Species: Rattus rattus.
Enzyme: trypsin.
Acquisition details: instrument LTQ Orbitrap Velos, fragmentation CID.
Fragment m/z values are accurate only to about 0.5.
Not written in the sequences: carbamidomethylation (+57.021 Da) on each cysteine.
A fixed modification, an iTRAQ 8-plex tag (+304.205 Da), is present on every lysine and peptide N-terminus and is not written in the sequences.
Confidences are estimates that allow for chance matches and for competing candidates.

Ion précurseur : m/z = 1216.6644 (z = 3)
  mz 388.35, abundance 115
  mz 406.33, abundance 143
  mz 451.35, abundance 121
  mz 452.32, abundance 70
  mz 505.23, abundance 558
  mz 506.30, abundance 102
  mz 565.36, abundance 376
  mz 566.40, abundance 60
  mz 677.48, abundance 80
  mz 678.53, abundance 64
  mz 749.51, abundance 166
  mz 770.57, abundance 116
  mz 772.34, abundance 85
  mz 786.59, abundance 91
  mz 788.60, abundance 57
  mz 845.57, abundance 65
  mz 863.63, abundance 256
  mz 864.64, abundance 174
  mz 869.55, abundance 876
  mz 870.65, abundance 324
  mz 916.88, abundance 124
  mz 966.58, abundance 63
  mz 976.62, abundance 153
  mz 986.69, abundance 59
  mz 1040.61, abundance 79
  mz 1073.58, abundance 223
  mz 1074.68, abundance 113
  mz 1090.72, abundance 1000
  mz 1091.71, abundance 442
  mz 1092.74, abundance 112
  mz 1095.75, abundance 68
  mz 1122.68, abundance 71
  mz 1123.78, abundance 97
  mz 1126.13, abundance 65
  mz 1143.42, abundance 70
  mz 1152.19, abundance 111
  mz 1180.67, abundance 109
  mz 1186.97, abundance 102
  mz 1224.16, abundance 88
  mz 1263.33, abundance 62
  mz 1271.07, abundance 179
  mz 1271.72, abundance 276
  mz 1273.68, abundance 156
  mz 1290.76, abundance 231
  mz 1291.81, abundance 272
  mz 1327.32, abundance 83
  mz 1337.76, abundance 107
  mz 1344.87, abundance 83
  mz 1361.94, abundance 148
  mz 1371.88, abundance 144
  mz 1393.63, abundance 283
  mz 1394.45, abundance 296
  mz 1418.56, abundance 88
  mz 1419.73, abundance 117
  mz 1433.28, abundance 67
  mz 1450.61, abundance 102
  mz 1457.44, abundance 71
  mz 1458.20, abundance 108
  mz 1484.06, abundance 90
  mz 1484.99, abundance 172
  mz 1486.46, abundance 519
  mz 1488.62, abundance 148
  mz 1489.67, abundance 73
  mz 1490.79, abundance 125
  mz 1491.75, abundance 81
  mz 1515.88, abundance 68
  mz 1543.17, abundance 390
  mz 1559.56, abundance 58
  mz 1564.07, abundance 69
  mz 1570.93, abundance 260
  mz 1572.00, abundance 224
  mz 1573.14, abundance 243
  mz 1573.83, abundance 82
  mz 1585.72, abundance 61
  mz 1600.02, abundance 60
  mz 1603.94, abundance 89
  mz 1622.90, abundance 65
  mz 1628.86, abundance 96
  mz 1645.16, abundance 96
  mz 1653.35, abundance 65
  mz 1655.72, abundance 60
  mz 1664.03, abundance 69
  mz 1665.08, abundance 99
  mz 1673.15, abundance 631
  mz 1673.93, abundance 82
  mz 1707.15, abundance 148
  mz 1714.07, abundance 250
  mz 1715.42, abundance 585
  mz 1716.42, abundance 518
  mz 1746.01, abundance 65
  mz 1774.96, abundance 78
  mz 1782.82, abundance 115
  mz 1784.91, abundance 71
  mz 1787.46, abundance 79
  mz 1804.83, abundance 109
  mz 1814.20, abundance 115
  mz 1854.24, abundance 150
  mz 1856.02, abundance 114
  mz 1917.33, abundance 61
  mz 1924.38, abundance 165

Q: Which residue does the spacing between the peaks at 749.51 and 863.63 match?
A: The gap equals 114.12 and corresponds to asparagine (N), which has a residue mass of 114.04.

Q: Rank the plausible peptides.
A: TVPPAVPGVTFLSGGQSEEEASINLNAINK (99%)

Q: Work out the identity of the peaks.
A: 406.33 (b1), 451.35 (y1), 505.23 (b2), 506.30 (b2 M+1), 565.36 (y2), 566.40 (y2 M+1), 749.51 (y4), 770.57 (b5), 845.57 (y5-H2O), 863.63 (y5), 864.64 (y5 M+1), 869.55 (b6), 870.65 (b6 M+1), 966.58 (b7), 976.62 (y6), 1090.72 (y7), 1091.71 (y7 M+1), 1122.68 (b9), 1290.76 (y9), 1344.87 (y10-NH3), 1361.94 (y10), 1490.79 (y11), 1491.75 (y11 M+1), 1570.93 (b13), 1572.00 (b13 M+1)

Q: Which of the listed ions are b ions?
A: b1, b2, b5, b6, b7, b9 and b13.

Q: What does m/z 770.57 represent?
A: The ion b5 accounts for m/z 770.57: the first 5 residues (TVPPA), charge 1+.

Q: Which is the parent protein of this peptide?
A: Fructose-bisphosphate aldolase A (Aldoa, P05065, Rattus norvegicus), residues 260 to 289; number of other genes with the same peptide: 1.